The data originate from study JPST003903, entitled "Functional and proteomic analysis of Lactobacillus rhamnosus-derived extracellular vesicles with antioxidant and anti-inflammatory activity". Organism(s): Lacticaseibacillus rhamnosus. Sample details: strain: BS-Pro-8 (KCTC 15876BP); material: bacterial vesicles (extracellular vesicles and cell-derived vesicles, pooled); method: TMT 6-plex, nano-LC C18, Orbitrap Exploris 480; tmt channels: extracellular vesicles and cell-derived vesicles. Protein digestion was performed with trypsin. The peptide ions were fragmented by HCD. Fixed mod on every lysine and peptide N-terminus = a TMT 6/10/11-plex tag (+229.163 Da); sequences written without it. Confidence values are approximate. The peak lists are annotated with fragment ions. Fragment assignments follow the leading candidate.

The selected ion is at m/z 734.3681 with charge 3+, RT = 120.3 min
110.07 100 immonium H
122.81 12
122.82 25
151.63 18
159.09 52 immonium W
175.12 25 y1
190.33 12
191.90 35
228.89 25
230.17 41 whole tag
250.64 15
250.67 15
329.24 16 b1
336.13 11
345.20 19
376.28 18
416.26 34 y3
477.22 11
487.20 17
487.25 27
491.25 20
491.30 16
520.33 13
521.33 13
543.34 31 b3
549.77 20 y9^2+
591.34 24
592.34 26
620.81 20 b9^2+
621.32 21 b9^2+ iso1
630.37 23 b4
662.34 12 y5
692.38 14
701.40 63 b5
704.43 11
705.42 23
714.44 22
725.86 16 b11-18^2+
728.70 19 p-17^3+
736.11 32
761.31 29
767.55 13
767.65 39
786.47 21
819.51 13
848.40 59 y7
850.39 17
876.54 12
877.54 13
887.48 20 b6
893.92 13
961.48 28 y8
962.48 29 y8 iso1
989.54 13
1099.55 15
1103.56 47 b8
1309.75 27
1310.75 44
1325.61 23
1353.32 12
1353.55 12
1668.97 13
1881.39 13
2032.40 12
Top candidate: VVDSAWTDHIDAMDQLR
Certainty: very high, 99%
Modified residues: only the fixed ones
Molecular formula: C92[13C]4H150N25[15N]O31S
Precursor error: +1.8 ppm
Intensity explained: 45%
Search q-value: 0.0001
From protein: Protein translocase subunit SecA (secA, A0AAP8J252)
Protein's organism: Lacticaseibacillus rhamnosus
Observed mass: 2200.082 Da
Order not shown by the fragments: V2-D3, T7-D8, D11-A12, M13-D14, Q15-L16